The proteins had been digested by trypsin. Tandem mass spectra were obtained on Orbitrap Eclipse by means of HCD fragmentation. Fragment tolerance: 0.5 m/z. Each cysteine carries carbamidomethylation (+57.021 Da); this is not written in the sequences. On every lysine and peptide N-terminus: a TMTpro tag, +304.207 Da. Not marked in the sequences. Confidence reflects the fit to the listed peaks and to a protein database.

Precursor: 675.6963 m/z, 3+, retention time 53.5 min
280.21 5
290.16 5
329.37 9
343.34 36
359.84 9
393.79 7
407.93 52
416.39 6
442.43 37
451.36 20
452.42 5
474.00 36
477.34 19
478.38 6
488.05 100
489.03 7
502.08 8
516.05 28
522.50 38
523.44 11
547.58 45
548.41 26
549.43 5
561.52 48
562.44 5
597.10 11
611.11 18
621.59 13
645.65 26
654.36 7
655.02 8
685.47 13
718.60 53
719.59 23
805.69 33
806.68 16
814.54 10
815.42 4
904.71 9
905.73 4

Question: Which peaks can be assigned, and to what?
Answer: y1 +K at 451.36; y2 +A at 522.50; y3 +V at 621.59; y4 +P at 718.60; y4 2+ at 359.84; y5 +S at 805.69; y6 +V at 904.71; b2 +GD at 477.34; b4 +AH at 685.47; b4 2+ at 343.34; b5 +E at 814.54; b5 2+ at 407.93; b6 2+ +C at 488.05; b7 2+ +F at 561.52; b8 2+ +V at 611.11; b9 2+ +S at 654.36; b9-H2O 2+ at 645.65; y1 13C at 452.42; b2 13C at 478.38; y2 13C at 523.44; y4 13C at 719.59; y5 13C at 806.68; b5 13C at 815.42; y6 13C at 905.73

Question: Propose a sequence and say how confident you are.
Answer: GDAHECFVSPVAK
How sure: confident
Alternatives: none

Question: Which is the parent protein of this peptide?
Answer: Monofunctional C1-tetrahydrofolate synthase, mitochondrial (MTHFD1L, Q6UB35), residues 193 to 205.